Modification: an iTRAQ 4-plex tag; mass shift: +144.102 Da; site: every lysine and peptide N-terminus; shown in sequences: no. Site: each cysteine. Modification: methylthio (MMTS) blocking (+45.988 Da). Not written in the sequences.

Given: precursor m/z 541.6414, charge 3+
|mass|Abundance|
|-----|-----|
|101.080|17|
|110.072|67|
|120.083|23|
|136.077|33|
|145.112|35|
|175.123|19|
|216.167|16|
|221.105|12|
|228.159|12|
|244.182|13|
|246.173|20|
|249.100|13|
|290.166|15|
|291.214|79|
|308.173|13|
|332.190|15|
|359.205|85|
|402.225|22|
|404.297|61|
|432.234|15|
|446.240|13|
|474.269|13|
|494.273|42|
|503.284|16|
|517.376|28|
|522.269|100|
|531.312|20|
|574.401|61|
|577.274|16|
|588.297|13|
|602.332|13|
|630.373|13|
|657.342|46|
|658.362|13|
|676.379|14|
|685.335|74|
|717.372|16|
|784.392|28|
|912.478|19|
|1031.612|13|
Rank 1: VDYYVQHGLLK (99%)
Formula: C71[13C]6H119N17[15N]2O19
Matched intensity: 59%
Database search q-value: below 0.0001
Protein: ABC transporter substrate-binding protein (DN052_12975, A0A2W1KD37)
Residues: 155-165
Taxon: Acidithiobacillus ferrooxidans
Measured neutral mass: 1621.902 Da
Residues whose order the peaks leave open: Q6-H7
Assignments: 110.072 (imm. H), 136.077 (imm. Y), 244.182 (b1), 291.214 (y1), 308.173 (int(HGL)), 359.205 (b2), 404.297 (y2), 494.273 (a3), 517.376 (y3), 522.269 (b3), 574.401 (y4), 685.335 (b4), 784.392 (b5)

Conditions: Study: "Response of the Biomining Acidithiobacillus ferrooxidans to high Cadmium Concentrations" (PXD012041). The sample was prepared from Acidithiobacillus ferrooxidans ATCC 53993. Experimental condition: strain: ATCC 53993; material: cells; itraq mix: control (114), adapted to 100 mM CdSO4 (115), 60 min shock in 75 mM CdSO4 (116). Digest: trypsin. Mass spectrometer used: TripleTOF 5600.